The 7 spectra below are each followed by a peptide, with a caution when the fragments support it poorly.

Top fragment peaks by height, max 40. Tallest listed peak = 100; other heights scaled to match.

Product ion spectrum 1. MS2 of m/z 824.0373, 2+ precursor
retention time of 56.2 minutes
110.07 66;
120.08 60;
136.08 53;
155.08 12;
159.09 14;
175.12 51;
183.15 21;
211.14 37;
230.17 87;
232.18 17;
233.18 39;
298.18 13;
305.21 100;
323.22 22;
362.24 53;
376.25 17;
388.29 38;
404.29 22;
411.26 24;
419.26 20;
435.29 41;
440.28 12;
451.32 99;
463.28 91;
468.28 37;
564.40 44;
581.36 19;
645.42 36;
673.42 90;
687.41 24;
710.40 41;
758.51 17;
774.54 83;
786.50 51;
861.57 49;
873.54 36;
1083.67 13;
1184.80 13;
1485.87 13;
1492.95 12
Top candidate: (tmtpro)-GTPLISPLIK(tmtpro) 0.99
Calculated monoisotopic mass: 1646.0628 Da
Error: -1.7 ppm
Share of listed intensity explained: 57%
Protein: Fatty acid synthase (FASN, P49327)
Stretches of unproven order: P3-L4, P7-L8
Assignments:
- internal PL-CO, 183.15
- internal PL, 211.14
- internal ISP, 298.18
- intact tag, 305.21
- b1, 362.24
- internal PLIS, 411.26
- a2, 435.29
- y1, 451.32
- b2, 463.28
- y2, 564.40
- a4, 645.42
- b4, 673.42
- a5, 758.51
- y4, 774.54
- b5, 786.50
- y5, 861.57
- b6, 873.54
- b8, 1083.67
- y8, 1184.80

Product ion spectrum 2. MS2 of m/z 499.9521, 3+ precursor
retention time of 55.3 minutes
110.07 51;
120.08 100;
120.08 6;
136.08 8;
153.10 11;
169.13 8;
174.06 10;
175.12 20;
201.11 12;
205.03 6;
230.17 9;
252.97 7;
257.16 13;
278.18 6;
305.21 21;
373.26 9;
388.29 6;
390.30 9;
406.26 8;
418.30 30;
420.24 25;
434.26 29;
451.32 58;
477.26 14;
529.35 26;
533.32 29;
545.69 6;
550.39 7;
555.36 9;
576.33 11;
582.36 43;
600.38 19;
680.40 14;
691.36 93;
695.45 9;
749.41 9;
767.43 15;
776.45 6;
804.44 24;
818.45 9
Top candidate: (tmtpro)-EVFSMAGVVVR 0.99
Calculated monoisotopic mass: 1496.8346 Da
Error: -0.1 ppm
Share of listed intensity explained: 40%
Protein: Heterogeneous nuclear ribonucleoprotein M (HNRNPM, P52272)
Stretches of unproven order: G7-V8
Assignments:
- imm. F, 120.08
- y1, 175.12
- y2-NH3, 257.16
- intact tag, 305.21
- y3, 373.26
- a1, 406.26
- b1, 434.26
- y5, 529.35
- b2, 533.32
- y6, 600.38
- b3, 680.40
- b4-H2O, 749.41
- b4, 767.43
- y8, 818.45

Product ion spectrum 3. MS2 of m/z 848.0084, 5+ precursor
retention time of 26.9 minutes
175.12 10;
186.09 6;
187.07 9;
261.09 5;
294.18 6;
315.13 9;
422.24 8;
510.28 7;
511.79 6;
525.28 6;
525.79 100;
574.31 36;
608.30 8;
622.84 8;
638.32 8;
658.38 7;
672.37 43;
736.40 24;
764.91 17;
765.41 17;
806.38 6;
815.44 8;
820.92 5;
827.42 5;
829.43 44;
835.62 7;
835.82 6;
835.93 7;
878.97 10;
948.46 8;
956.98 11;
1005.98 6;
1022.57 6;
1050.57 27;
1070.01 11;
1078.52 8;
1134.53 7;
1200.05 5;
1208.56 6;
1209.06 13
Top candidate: (tmtpro)-RPQYSNPPVQGEVMEGADNQGAGEQGRPVRQNM(ox)YR 0.65; alternatively (tmtpro)-RPQYSNPPVQGEVM(ox)EGADNQGAGEQGRPVRQNMYR 0.25
The fragments leave the site open.
Protein: Y-box-binding protein 1 (YBX1, P67809)
Assignments, assuming the first:
- y1, 175.12
- internal QG, 186.09
- internal GE, 187.07
- internal ME, 261.09
- internal PPV, 294.18
- internal QGE, 315.13
- internal PPVQ, 422.24
- b6(2+), 525.79
- b7(2+), 574.31
- internal PPVQGE, 608.30
- b8(2+), 622.84
- y10-NH3(2+), 638.32
- b9(2+), 672.37
- b10(2+), 736.40
- b11(2+), 764.91
- b11(2+) iso1, 765.41
- b12-NH3(2+), 820.92
- b12(2+), 829.43
- b13(2+), 878.97
- a6, 1022.57
- b6, 1050.57

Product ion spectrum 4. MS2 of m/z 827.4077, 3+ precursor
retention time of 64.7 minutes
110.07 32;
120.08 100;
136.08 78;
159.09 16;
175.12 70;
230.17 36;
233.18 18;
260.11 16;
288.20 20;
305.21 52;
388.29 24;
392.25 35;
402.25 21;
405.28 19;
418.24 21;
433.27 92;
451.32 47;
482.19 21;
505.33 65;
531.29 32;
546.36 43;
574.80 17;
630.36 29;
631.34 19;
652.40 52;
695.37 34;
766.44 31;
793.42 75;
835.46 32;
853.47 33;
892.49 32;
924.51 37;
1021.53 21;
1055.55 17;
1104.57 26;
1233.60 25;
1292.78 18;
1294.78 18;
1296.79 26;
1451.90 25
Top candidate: (tmtpro)-SIFNSAMQEM(ox)EVYVENIR 0.95
Calculated monoisotopic mass: 2479.2048 Da
Error: -1.4 ppm
Share of listed intensity explained: 63%
Protein: MYND-type zinc finger-containing chromatin reader ZMYND8 (ZMYND8, Q9ULU4)
Stretches of unproven order: Q8-M10
Assignments:
- imm. F, 120.08
- imm. Y, 136.08
- y1, 175.12
- internal MQ, 260.11
- y2, 288.20
- intact tag, 305.21
- b1, 392.25
- y3, 402.25
- b2, 505.33
- y4, 531.29
- y5, 630.36
- b3, 652.40
- b4, 766.44
- y6, 793.42
- b5-H2O, 835.46
- b5, 853.47
- y7, 892.49
- b6, 924.51
- y8, 1021.53
- b7, 1055.55
- y9-CH4SO, 1104.57
- y10-CH4SO, 1233.60

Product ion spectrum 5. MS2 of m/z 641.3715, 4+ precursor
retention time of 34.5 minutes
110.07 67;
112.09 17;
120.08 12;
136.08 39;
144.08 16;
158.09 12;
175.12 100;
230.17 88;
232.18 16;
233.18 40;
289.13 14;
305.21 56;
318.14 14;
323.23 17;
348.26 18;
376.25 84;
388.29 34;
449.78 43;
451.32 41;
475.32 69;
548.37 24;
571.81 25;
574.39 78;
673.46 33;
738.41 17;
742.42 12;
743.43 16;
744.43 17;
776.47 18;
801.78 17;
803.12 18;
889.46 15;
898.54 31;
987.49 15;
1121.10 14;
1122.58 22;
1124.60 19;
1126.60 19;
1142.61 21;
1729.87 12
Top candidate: (tmtpro)-AVVVCPK(tmtpro)DEDYK(tmtpro)QR 0.99
Calculated monoisotopic mass: 2561.4457 Da
Error: +4.4 ppm
Share of listed intensity explained: 55%
Protein: Heterogeneous nuclear ribonucleoprotein U (HNRNPU, Q00839)
Stretches of unproven order: P6-D8, E9-D10, Y11-Q13
Assignments:
- imm. R-NH3, 112.09
- imm. Y, 136.08
- y1-NH3, 158.09
- y1, 175.12
- intact tag, 305.21
- a1, 348.26
- b1, 376.25
- y4(2+), 449.78
- b2, 475.32
- y6(2+), 571.81
- b3, 574.39
- b4, 673.46
- b5, 776.47
- internal PK(tmtpro)DED, 889.46
- y4, 898.54
- y6-H2O, 1124.60
- y6, 1142.61

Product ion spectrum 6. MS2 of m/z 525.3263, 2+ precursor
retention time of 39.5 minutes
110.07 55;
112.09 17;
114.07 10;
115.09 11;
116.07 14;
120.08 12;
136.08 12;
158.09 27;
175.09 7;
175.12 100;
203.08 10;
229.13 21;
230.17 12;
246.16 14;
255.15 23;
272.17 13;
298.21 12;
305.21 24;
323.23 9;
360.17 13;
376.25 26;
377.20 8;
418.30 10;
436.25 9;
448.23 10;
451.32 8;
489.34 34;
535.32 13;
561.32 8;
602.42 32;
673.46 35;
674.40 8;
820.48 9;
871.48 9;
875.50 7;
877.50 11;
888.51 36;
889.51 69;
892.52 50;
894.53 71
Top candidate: (tmtpro)-ALLAMAR 0.99
Calculated monoisotopic mass: 1048.6388 Da
Error: -0.7 ppm
Share of listed intensity explained: 44%
Protein: AT-rich interactive domain-containing protein 1B (ARID1B, Q8NFD5)
Stretches of unproven order: none
Assignments:
- imm. R-NH3, 112.09
- y1-NH3, 158.09
- y1, 175.12
- y2-NH3, 229.13
- y2, 246.16
- internal LLA, 298.21
- intact tag, 305.21
- y3-NH3, 360.17
- b1, 376.25
- y3, 377.20
- y4, 448.23
- b2, 489.34
- y5, 561.32
- b3, 602.42
- b4, 673.46
- y6, 674.40

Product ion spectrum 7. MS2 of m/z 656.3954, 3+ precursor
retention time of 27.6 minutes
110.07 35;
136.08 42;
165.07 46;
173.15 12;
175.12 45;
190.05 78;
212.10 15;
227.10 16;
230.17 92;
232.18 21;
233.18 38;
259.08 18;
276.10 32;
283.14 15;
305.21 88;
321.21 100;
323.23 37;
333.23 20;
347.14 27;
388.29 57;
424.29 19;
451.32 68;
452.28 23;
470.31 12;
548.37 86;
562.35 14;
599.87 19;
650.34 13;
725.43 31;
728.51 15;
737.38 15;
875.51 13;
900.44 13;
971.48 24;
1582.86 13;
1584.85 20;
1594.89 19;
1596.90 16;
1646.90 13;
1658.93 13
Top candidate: (tmtpro)-GSSNSYAIK(tmtpro)K(tmtpro) 0.90
Calculated monoisotopic mass: 1966.1669 Da
Error: -1.3 ppm
Share of listed intensity explained: 20%
Protein: Small ribosomal subunit protein uS7 (RPS5, P46782)
Stretches of unproven order: G1-N4, I8-K9
Assignments:
- imm. Y, 136.08
- intact tag, 305.21
- y1, 451.32
- b4, 650.34
- b5, 737.38
- b6, 900.44
- b7, 971.48

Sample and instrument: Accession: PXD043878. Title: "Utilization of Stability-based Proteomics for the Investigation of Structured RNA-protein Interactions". organism=Homo sapiens. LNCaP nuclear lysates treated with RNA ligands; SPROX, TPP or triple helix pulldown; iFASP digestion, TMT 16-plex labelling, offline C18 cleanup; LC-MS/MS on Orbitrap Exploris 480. Digestion of the proteins employed trypsin. Instrument and fragmentation method: Orbitrap Exploris 480, HCD.